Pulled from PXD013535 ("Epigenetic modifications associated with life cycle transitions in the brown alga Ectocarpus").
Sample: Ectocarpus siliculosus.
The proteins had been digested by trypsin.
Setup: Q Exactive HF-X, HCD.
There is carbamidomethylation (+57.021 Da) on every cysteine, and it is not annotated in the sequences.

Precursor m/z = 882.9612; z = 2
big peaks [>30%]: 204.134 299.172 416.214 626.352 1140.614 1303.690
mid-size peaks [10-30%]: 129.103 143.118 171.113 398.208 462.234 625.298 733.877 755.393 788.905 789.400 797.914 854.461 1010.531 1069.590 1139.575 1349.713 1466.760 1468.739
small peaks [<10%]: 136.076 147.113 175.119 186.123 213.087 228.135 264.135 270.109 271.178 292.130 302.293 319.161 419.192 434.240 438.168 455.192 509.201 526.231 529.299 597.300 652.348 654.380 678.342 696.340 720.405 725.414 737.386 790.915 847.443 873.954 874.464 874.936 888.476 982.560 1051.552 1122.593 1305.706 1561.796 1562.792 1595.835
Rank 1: AVQYYASKVEPLPDGK, confident
Modifications: none; Elemental formula: C81H125N19O25; Precursor mass error: -0.9 ppm; Intensity explained: 84%; Cleavages seen: 15 of 15; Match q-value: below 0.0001; From protein: Imm downregulated 15 (Esi_0008_0225, D7G761); Protein's organism: Ectocarpus siliculosus
Interpreted peaks:
129.10 y_1-H2O
136.08 Y immonium
143.12 a_2
147.11 y_1
171.11 b_2
186.12 y_2-H2O
204.13 y_2
213.09 internal PD
228.14 internal VQ
264.14 internal QY-CO
270.11 internal PDG
271.18 a_3
292.13 internal QY
299.17 b_3
319.16 y_3
398.21 y_4-H2O
416.21 y_4
434.24 a_4
455.19 internal QYY
462.23 b_4
526.23 internal QYYA
529.30 y_5
597.30 a_5
625.30 b_5
626.35 y_6
652.35 y_12^2
696.34 b_6
733.88 y_13^2
737.39 y_7-H2O
755.39 y_7
788.91 y_14-H2O^2
789.40 y_14-NH3^2
797.91 y_14^2
847.44 y_15^2
854.46 y_8
873.95 precursor-H2O^2
982.56 y_9
1010.53 b_9
1069.59 y_10
1139.58 b_10
1303.69 y_12
1349.71 b_12
1466.76 y_13
1561.80 b_14
1562.79 b_14 iso1